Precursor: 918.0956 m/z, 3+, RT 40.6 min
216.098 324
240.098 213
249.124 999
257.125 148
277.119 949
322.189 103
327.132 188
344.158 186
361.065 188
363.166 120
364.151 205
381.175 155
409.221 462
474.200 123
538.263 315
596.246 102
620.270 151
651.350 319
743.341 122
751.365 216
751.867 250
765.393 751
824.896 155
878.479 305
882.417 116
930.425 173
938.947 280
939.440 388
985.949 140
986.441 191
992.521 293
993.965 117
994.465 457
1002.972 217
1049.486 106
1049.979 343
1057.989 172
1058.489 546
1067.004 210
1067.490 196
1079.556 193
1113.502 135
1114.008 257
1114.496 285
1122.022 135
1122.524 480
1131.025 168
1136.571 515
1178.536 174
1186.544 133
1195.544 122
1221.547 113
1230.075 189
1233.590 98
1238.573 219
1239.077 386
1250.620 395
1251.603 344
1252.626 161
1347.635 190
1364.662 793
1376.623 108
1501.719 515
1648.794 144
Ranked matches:
#1 FESQQQQNNFHNNGSNINLESFR: 0.99
Calculated mass: 2751.2386 Da
Explained intensity: 78%
Backbone bonds with an ion: 19 of 22
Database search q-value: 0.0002
Protein: PH domain-containing protein DDB_G0275795 (DDB_G0275795, Q1ZXL0)
Position in protein: 460-482
Measured neutral mass: 2751.265 Da
Identified fragments: 322.189 y2, 409.221 y3, 538.263 y4, 651.350 y5, 765.393 y6, 878.479 y7, 992.521 y8, 1079.556 y9, 1136.571 y10, 1250.620 y11, 1364.662 y12, 1501.719 y13, 751.365 y13^2+, 1648.794 y14, 824.896 y14^2+, 938.947 y16^2+, 1002.972 y17^2+, 1067.004 y18^2+, 1131.025 y19^2+, 1238.573 y21^2+, 277.119 b2, 364.151 b3, 620.270 b5, 1233.590 y11-NH3, 1347.635 y12-NH3, 930.425 y16-NH3^2+, 993.965 y17-H2O^2+, 994.465 y17-NH3^2+, 1057.989 y18-H2O^2+, 1058.489 y18-NH3^2+, 1122.022 y19-H2O^2+, 1122.524 y19-NH3^2+, 1186.544 y20-NH3^2+, 1230.075 y21-NH3^2+, 474.200 b4-H2O, 249.124 a2, 216.098 SQ internal, 257.125 QQ internal, 344.158 SQQ internal, 751.867 y13^2+ iso1, 939.440 y16^2+ iso1, 1239.077 y21^2+ iso1

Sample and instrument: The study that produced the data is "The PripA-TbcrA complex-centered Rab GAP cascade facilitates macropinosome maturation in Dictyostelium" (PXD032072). The sample derives from Dictyostelium discoideum. The proteins had been digested by trypsin. Instrument = Q Exactive; fragmentation = HCD.